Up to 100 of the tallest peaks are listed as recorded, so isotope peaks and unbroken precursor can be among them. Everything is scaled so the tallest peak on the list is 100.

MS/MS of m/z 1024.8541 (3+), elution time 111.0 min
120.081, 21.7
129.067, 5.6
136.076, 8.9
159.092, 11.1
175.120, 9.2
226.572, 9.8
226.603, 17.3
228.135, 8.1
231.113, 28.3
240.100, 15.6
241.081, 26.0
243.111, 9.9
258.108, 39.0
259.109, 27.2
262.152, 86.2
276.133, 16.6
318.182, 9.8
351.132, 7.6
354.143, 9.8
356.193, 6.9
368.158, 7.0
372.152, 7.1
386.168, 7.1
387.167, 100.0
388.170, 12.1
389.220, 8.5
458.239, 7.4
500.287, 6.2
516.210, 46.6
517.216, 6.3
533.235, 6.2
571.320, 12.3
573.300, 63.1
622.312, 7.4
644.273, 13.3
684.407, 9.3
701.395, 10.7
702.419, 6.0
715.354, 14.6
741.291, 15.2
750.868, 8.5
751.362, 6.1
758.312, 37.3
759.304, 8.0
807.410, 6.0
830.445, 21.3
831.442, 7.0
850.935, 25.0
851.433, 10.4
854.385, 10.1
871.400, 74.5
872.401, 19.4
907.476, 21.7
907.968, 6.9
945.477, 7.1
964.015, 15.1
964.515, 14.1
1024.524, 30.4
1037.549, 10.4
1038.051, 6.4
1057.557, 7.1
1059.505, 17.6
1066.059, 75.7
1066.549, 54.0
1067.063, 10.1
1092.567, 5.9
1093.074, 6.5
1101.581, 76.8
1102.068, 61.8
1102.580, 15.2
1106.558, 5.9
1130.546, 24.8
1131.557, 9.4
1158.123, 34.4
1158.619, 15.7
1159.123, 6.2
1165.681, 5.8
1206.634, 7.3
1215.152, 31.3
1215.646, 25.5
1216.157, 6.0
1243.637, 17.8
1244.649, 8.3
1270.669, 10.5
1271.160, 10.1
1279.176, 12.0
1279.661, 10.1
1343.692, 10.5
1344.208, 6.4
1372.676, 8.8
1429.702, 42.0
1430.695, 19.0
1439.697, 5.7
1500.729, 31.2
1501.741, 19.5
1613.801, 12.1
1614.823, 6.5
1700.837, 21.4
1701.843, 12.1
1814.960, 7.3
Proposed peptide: [Gln->pyro-Glu]-QFQEQNLAGFLLSLAGELANDEKPVDSR (firm, 99%)
Precursor mass error: +6.7 ppm | Matched intensity: 79% | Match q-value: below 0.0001 | Observed mass: 3071.540 Da
Fragment assignments: 175.120 y1, 262.152 y2, 573.300 y5, 701.395 y6, 830.445 y7, 945.477 y8, 1059.505 y9, 1130.546 y10, 1243.637 y11, 622.312 y11++, 1429.702 y13, 715.354 y13++, 1500.729 y14, 750.868 y14++, 1613.801 y15, 807.410 y15++, 1700.837 y16, 850.935 y16++, 907.476 y17++, 964.015 y18++, 1037.549 y19++, 1066.059 y20++, 1101.581 y21++, 1158.123 y22++, 1215.152 y23++, 1279.176 y24++, 1343.692 y25++, 387.167 b3, 516.210 b4, 644.273 b5, 758.312 b6, 871.400 b7, 1372.676 b12, 458.239 y4-H2O, 1057.557 y20-NH3++, 1092.567 y21-H2O++, 1206.634 y23-NH3++, 1270.669 y24-NH3++, 741.291 b6-NH3, 854.385 b7-NH3, 231.113 a2, 129.067 int AG, 228.135 int NL, 240.100 int QE-H2O, 243.111 int QN, 258.108 int QE, 276.133 int FQ, 318.182 int GFL, 354.143 int EQN-H2O, 356.193 int QNL, 368.158 int QEQ-H2O, 372.152 int EQN, 386.168 int QEQ, 389.220 int LAGF, 533.235 int FQEQ, 120.081 imm. F, 388.170 b3 isotope, 517.216 b4 isotope, 831.442 y7 isotope, 851.433 y16++ isotope, 872.401 b7 isotope, 964.515 y18++ isotope, 1038.051 y19++ isotope, 1093.074 y21-H2O++ isotope, 1131.557 y10 isotope, 1158.619 y22++ isotope, 1159.123 y22++ 2nd isotope, 1215.646 y23++ isotope, 1216.157 y23++ 2nd isotope, 1244.649 y11 isotope, 1430.695 y13 isotope, 1501.741 y14 isotope, 1701.843 y16 isotope

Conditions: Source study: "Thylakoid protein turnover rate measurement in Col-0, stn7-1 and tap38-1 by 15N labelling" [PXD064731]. Sampled organism(s): Arabidopsis thaliana. Cleavage enzyme: trypsin. How were the spectra acquired? On Orbitrap Exploris 240, using HCD.